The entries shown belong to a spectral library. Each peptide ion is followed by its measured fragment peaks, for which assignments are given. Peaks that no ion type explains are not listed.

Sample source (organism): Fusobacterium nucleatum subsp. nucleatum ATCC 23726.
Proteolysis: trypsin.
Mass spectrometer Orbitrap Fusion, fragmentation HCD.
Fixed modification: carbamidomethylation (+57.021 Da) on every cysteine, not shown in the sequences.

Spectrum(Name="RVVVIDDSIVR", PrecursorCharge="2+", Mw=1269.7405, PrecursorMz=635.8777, m_z=[157.1087,175.1194,257.1617,474.3052,589.3327,627.3669,682.4271,797.4547,884.4884,916.5128,969.5762,997.5704,1015.5814,1114.6500], int=[19,78,26,100,58,77,53,70,39,18,20,25,27,22], ion=["y1-H2O","y1","y2-NH3","y4","y5","parent-NH3++","b6","b7","b8","y8","a9","b9","y9","y10"])
Confidence in the match: almost certain, 99%